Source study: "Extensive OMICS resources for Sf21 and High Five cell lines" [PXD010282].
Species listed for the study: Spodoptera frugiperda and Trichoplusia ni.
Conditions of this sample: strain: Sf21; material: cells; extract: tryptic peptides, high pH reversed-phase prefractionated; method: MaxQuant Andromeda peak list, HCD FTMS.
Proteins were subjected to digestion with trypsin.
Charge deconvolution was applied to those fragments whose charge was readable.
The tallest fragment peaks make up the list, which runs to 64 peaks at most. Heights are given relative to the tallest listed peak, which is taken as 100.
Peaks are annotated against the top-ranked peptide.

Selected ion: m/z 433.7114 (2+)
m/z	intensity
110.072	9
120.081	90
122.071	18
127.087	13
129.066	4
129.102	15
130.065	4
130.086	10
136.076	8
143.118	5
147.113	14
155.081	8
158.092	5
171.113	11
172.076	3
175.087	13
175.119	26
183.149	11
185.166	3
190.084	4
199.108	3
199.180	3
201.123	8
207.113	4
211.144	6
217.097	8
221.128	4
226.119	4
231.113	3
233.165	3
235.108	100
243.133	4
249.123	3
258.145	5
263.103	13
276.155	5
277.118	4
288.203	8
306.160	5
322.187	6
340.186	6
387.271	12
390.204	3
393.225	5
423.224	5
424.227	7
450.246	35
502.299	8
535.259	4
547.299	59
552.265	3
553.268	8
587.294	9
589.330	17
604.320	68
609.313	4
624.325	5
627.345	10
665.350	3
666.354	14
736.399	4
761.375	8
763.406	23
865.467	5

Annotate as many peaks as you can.
175.119 is y1; 322.187 is y2; 393.225 is y3; 450.246 is y4; 547.299 is y5; 604.320 is y6; 263.103 is b2; 158.092 is y1-NH3; 587.294 is y6-NH3; 235.108 is a2; 127.087 is internal GP-CO; 129.066 is internal GA; 155.081 is internal GP; 226.119 is internal PGA; 120.081 is immonium F

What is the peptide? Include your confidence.
DFGPGAFR
Reliability: almost certain, 99%

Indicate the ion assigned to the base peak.
At m/z 235.108 the ion is a2, which denotes the first 2 residues (DF), charge 1+, minus CO.

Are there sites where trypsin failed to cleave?
Zero.

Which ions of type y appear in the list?
y1, y2, y3, y4, y5 and y6.

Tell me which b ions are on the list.
b2.